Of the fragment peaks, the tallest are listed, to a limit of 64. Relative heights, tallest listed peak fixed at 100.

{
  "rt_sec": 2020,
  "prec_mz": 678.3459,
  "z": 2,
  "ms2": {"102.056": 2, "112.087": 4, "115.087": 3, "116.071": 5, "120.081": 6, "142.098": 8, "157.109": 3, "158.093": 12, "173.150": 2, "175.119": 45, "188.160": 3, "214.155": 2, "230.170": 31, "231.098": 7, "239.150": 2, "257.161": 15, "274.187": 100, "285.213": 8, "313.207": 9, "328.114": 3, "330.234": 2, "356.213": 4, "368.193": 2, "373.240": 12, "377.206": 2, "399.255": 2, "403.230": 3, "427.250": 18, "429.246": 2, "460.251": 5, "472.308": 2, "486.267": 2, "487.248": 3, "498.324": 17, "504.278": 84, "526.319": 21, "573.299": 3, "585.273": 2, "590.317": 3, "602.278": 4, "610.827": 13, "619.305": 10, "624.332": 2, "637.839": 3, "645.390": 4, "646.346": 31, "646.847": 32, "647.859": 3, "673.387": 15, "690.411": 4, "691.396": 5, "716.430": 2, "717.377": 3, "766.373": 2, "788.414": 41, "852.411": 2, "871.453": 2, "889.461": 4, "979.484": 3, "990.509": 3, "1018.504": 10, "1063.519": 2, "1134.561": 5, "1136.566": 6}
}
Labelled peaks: 102.056 [imm(E)]; 112.087 [imm(R-NH3)]; 120.081 [imm(F)]; 157.109 [y1-H2O+]; 158.093 [y1-NH3+]; 175.119 [y1+]; 230.170 [cleaved tag]; 231.098 [int. TE]; 257.161 [y2-NH3+]; 274.187 [y2+]; 377.206 [b1+]; 403.230 [y3+]; 427.250 [b2-CH4SO+]; 486.267 [y4-H2O+]; 487.248 [y4-NH3+]; 504.278 [y4+]; 526.319 [b3-CH4SO+]; 590.317 [b3+]; 602.278 [y5-NH3+]; 619.305 [y5+]; 646.346 [parent-CH4SO++]; 646.847 [parent-CH4SO++ iso1]; 673.387 [b4-CH4SO+]; 766.373 [y6+]; 788.414 [b5-CH4SO+]; 852.411 [b5+]; 889.461 [b6-CH4SO+]; 979.484 [y8+]; 1018.504 [b7-CH4SO+]
Candidates, best first:
#1 (+229.16)-M(+15.99)NVFN(+0.98)TEVR (prob. 0.99)
Molecular formula: C55[13C]4H95N14[15N]O19S
Error: +1.4 ppm
Explained intensity: 77%
Cleavages seen: 7 of 8
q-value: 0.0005
Neutral mass: 1354.677 Da
Order not shown by the fragments: N2-V3

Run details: Species: Mus musculus. Recorded for this sample: strain: C57BL/6 background; material: tibialis anterior muscle; health: mixed: healthy and Duchenne muscular dystrophy models; time: 80 weeks of age; multiplexed genotypes: wild type, mdx, mdx52 (3 mice each); fraction: IEF fraction 25. Digestion enzyme: trypsin. Setup: Q Exactive, HCD.